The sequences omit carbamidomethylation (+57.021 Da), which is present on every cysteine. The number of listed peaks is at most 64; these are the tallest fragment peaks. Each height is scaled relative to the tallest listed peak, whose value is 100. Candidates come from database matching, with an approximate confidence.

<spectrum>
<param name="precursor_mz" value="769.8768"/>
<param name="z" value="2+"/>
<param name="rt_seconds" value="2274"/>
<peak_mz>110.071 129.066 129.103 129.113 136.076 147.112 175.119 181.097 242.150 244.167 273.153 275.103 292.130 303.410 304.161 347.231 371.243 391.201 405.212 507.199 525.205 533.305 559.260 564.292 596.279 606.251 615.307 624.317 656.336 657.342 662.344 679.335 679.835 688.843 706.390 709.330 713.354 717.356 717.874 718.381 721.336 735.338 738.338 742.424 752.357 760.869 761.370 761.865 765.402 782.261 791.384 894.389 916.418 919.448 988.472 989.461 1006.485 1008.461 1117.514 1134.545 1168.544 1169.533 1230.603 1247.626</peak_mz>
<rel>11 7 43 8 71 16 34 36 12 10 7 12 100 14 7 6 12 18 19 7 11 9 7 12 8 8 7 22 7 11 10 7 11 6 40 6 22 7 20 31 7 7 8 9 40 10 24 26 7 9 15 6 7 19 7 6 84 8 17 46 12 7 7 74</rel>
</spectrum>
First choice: YQLQSQEETKER
Conf.: 99%
Formula: C64H103N19O25; Cleavages seen: 9 of 11; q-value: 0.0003; Species: Homo sapiens; Precursor neutral mass: 1537.739 Da
Assigned peaks:
129.113  imm R
136.076  imm Y
175.119  y1
242.150  QL internal
275.103  b2-17
292.130  b2
304.161  y2
405.212  b3
533.305  y4
559.260  y9-17^2
615.307  y10-18^2
624.317  y10^2
662.344  y5
679.335  y11-18^2
679.835  y11-17^2
760.869  prec-18^2
761.370  prec-17^2
761.865  prec-17^2 iso1
791.384  y6
919.448  y7
988.472  y8-18
989.461  y8-17
1006.485  y8
1117.514  y9-17
1134.545  y9
1230.603  y10-17
1247.626  y10

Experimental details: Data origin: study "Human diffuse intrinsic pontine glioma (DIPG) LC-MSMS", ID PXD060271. In terms of species, the sample is from Homo sapiens. Protease for the digest: trypsin. Fragmentation by HCD; spectra measured on Q Exactive HF.